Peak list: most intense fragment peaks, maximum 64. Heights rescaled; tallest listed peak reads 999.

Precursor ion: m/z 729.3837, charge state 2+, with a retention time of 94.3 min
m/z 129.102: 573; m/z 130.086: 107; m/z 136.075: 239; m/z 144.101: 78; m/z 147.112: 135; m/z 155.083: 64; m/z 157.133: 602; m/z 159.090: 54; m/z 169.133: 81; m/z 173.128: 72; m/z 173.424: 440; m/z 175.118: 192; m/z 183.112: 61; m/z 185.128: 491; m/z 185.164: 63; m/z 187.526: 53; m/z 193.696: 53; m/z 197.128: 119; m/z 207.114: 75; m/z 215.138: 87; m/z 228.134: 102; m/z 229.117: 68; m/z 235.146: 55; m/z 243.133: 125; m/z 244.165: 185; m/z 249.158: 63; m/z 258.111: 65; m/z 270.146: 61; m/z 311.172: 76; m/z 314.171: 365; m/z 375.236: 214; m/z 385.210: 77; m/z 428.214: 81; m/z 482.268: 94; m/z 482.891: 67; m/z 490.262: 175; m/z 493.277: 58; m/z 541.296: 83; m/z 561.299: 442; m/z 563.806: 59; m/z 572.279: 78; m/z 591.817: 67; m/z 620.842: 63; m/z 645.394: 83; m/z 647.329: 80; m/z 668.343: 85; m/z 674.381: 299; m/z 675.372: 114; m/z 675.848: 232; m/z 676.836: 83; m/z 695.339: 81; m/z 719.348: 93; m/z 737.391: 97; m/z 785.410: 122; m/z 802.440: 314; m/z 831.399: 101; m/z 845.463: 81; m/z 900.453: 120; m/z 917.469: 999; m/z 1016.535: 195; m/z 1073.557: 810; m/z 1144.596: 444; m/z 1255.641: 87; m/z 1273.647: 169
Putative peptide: ALEAGVN(deam)QLADTVR
Confidence: high, 99%
PTMs: deamidation on N7
Molecular formula: C61H104N18O23
Explained intensity: 60%
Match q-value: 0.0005
Peak assignments: [(157.133, "a2"), (175.118, "y1"), (185.128, "b2"), (215.138, "internal-LE-28"), (228.134, "internal-AGV"), (243.133, "internal-LE"), (258.111, "internal-EAG"), (314.171, "b3"), (375.236, "y3"), (385.210, "b4"), (428.214, "internal-N(deam)QLA"), (490.262, "y4"), (541.296, "b6"), (561.299, "y5"), (674.381, "y6"), (785.410, "y7-17"), (802.440, "y7"), (900.453, "y8-17"), (917.469, "y8"), (1016.535, "y9"), (1073.557, "y10"), (1144.596, "y11"), (1255.641, "y12-18"), (1273.647, "y12")]

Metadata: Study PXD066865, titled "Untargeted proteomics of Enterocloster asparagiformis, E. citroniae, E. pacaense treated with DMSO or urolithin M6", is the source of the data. Recorded for this sample: material: cell lysate; treatment: vehicle (DMSO); time: 4 h. The proteins had been digested by trypsin. Run on Orbitrap Fusion.